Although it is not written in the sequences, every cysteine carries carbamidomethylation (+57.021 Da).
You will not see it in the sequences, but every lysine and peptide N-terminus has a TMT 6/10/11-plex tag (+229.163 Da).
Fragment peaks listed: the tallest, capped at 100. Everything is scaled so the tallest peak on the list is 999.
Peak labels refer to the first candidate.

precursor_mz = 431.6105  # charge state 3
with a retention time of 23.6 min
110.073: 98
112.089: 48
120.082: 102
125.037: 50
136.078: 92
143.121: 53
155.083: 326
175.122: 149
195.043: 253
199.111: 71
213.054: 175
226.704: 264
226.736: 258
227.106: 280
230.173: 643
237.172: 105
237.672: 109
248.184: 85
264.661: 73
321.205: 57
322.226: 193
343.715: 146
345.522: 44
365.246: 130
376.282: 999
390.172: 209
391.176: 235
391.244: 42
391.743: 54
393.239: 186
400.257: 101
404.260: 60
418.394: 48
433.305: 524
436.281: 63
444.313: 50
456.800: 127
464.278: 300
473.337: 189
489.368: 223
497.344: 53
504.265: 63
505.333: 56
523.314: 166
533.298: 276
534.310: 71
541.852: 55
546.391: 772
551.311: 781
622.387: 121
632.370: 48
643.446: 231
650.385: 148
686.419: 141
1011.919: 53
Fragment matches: 376.282 y1; 489.368 y2; 546.391 y3; 643.446 y4; 322.226 y4 2+; 393.239 b1; 464.278 b2; 551.311 b3; 650.385 b4; 533.298 b3-H2O; 632.370 b4-H2O; 365.246 a1; 436.281 a2; 523.314 a3; 622.387 a4; 155.083 internal-PG; 136.078 imm Y; 230.173 cleaved tag; 534.310 b3-H2O 13C
Potential peptides:
1. YASVPGLK [99%]
Mods: only the fixed ones
Formula: C55[13C]8H103N11[15N]2O15
Mass error: +14.8 ppm
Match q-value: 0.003
Neutral mass: 1291.810 Da
Cleavage: one end was not made by the enzyme
Stretches of unproven order: none

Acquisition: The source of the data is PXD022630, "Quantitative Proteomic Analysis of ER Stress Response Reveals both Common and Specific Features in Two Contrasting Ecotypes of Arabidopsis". Sample origin: Arabidopsis thaliana. Whole 9-day-old seedlings treated 12 h with 5 µg/mL tunicamycin or untreated; urea lysis, TCA precipitation, trypsin digestion, TMT labelling, high-pH reverse-phase fractionation, nanoLC-MS/MS on Q Exactive Plus. Sample details: material: whole seedlings. Protease used: trypsin. The technique used to fragment the peptides was HCD.